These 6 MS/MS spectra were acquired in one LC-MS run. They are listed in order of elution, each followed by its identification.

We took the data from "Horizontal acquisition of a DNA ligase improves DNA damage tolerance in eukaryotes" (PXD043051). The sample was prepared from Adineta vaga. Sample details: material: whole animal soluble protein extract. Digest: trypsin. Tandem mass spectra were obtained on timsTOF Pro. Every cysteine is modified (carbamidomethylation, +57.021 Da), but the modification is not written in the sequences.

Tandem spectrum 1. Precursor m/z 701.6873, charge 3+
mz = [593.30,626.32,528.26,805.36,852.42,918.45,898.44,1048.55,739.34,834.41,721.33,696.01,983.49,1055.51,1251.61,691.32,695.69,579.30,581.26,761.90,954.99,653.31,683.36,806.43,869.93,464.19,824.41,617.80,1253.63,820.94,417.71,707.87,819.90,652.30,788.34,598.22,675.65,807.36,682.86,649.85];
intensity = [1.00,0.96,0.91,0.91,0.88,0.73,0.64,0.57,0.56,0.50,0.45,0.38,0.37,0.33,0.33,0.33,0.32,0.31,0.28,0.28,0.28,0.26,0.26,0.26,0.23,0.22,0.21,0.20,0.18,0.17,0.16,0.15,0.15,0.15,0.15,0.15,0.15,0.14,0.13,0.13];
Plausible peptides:
- HGIGTDASIPVHINNICER - very strong
PTMs: only the fixed ones | Precursor error: +3.5 ppm | Share of listed intensity explained: 84%
Ion assignments:
417.71: b9-H2O(2+)
464.19: y3
528.26: y8(2+)
581.26: b6
593.30: b12(2+)
617.80: y10-NH3(2+)
626.32: y10(2+)
649.85: b13(2+)
652.30: b7
682.86: y11(2+)
691.32: y5
695.69: parent-H2O(3+)
696.01: parent-NH3(3+)
721.33: b8-H2O
739.34: b8
761.90: y13(2+)
788.34: y6-NH3
805.36: y6
834.41: b9-H2O
852.42: b9
869.93: y15(2+)
898.44: y16(2+)
918.45: y7
954.99: y17(2+)
983.49: y18(2+)
1048.55: b11
1055.51: y8
1251.61: y10

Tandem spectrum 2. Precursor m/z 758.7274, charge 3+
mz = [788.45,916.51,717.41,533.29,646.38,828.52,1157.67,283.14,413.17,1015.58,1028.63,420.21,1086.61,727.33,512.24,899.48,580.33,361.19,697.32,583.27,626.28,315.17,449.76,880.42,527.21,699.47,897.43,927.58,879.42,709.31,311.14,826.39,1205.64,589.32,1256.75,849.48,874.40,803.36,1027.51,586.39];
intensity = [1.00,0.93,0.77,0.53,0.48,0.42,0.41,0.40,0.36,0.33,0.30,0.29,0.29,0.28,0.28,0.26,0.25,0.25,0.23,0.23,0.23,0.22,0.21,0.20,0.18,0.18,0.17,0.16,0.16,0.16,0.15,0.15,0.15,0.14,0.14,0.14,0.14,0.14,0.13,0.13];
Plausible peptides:
- SINPDEAVAYGAAVQAAILTGDK - very strong
PTMs: none | Precursor error: +2.8 ppm | Share of listed intensity explained: 61%
Ion assignments:
315.17: b3
413.17: int PDEA
420.21: y4
449.76: y9-H2O(2+)
512.24: int PDEAV
533.29: y5
583.27: int PDEAVA
646.38: y6
709.31: b7-H2O
717.41: y7
727.33: b7
788.45: y8
826.39: b8
879.42: b9-H2O
897.43: b9
899.48: y9-NH3
916.51: y9
1015.58: y10
1086.61: y11

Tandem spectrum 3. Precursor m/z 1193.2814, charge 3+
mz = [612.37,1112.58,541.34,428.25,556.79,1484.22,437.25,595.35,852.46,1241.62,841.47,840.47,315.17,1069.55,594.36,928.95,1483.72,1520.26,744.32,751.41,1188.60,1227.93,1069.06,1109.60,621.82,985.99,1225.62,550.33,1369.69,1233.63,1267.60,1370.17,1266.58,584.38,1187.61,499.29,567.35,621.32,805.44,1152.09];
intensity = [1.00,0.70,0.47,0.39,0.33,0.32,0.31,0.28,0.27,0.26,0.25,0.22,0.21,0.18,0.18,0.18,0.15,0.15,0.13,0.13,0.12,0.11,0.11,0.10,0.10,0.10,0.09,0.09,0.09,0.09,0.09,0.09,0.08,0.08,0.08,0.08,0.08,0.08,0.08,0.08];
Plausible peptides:
- NSLLLAPMPTASTAQILGNNESIEPYTSNLYVR - strong
PTMs: none | Precursor error: +2.5 ppm | Share of listed intensity explained: 73%
Ion assignments:
315.17: b3
428.25: b4
437.25: y3
541.34: b5
556.79: y9(2+)
584.38: a6
594.36: b6-H2O
595.35: b6-NH3
612.37: b6
621.32: y10(2+)
621.82: y10(2+) isotope
751.41: y6
840.47: b8
852.46: y7
1109.60: b11
1112.58: y9
1187.61: parent-NH3(3+)
1241.62: y10
1369.69: y25(2+)
1483.72: y27(2+)
1484.22: y27(2+) isotope

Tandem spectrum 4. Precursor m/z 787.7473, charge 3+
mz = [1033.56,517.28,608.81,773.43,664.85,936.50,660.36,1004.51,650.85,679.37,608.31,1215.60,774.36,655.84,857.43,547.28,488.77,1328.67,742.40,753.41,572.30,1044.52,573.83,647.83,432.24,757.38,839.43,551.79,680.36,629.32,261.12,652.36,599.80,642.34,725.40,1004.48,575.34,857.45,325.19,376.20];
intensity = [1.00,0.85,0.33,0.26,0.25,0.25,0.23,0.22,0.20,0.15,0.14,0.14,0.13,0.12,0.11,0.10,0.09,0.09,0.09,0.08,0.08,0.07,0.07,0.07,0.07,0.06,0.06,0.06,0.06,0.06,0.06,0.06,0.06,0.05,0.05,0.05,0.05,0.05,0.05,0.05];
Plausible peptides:
- EKNSLGLDFPNLPYLIDGDLK - very strong
PTMs: none | Precursor error: -2.7 ppm | Share of listed intensity explained: 77%
Ion assignments:
261.12: int PY
325.19: int PNL
432.24: y4
517.28: y9(2+)
547.28: y5
572.30: b5
573.83: y10(2+)
599.80: b11-NH3(2+)
608.31: b11(2+)
629.32: b6
642.34: y6-H2O
655.84: b12-H2O(2+)
660.36: y6
664.85: b12(2+)
679.37: y12(2+)
725.40: b7-NH3
742.40: b7
773.43: y7
839.43: b8-H2O
857.43: b8
936.50: y8
1004.51: b9
1033.56: y9
1215.60: b11
1328.67: b12

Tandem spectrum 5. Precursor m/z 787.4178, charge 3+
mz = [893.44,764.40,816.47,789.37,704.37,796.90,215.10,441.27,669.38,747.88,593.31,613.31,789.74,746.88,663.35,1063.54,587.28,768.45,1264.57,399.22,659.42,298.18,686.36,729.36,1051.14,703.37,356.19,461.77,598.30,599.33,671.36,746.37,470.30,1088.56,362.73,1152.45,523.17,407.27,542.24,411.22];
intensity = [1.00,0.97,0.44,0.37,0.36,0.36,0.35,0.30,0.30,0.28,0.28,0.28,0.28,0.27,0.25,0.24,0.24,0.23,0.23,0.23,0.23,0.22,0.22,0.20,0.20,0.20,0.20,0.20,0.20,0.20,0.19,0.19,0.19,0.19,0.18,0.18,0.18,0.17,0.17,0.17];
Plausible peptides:
- DVLLIDVTPLSMGIETAGGVMTK - strong
PTMs: none | Precursor error: -2.7 ppm | Share of listed intensity explained: 42%
Ion assignments:
215.10: b2
298.18: int VTP
399.22: int TPLS
441.27: b4
663.35: y7
669.38: b6
746.37: y15(2+)
764.40: y8
768.45: b7
796.90: y16(2+)
893.44: y9
1063.54: y11

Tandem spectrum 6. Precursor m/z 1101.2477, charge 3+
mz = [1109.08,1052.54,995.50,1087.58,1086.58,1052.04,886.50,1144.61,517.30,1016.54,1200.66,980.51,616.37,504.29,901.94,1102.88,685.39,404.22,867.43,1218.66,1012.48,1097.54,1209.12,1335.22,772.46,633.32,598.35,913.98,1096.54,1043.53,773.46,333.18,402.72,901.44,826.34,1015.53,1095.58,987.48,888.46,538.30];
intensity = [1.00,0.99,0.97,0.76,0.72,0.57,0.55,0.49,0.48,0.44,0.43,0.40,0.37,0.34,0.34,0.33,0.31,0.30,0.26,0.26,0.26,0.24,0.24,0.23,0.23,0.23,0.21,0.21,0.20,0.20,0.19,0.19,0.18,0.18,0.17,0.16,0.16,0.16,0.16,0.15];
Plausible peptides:
- LYQVEYALEAISHSGASLGILAENGVVLAGEK - strong
PTMs: none | Precursor error: -0.9 ppm | Share of listed intensity explained: 64%
Ion assignments:
333.18: y3
404.22: y4
504.29: b4
517.30: y5
598.35: y6-H2O
616.37: y6
633.32: b5
685.39: y14(2+)
772.46: y8
867.43: b7
886.50: y9
901.44: b17-H2O(2+)
901.94: b17-NH3(2+)
980.51: b8
995.50: b19(2+)
1015.53: y10
1043.53: b20-NH3(2+)
1052.04: b20(2+)
1052.54: b20(2+) isotope
1086.58: y11
1087.58: y11 isotope
1095.58: parent-NH3(3+)
1335.22: y27(2+)